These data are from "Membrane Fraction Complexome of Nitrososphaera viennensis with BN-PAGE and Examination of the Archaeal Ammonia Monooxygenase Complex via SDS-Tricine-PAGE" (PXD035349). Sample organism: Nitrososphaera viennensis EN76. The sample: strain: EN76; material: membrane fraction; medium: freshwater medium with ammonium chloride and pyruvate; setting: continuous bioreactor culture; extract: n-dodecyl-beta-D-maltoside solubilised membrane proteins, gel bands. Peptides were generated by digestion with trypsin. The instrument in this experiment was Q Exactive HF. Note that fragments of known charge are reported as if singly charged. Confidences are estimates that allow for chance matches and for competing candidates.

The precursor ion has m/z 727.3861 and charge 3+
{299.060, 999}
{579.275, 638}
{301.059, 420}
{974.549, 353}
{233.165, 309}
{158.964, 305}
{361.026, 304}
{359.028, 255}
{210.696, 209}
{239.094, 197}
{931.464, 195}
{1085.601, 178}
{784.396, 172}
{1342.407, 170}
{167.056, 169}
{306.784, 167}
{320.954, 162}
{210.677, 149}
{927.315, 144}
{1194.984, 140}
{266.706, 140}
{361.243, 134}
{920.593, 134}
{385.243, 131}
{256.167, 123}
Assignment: AKPLMQDFFQSENGLLTLK, tentative
Measured neutral mass: 2179.136 Da
Peak assignments:
{299.060, 999} unknown
{579.275, 638} unknown
{301.059, 420} unknown
{974.549, 353} y9
{233.165, 309} unknown
{158.964, 305} unknown
{361.026, 304} unknown
{359.028, 255} unknown
{210.696, 209} unknown
{239.094, 197} unknown
{931.464, 195} b8
{1085.601, 178} y10-NH3
{784.396, 172} b7
{1342.407, 170} unknown
{167.056, 169} unknown
{306.784, 167} unknown
{320.954, 162} unknown
{210.677, 149} unknown
{927.315, 144} unknown
{1194.984, 140} unknown
{266.706, 140} unknown
{361.243, 134} y3
{920.593, 134} unknown
{385.243, 131} unknown
{256.167, 123} unknown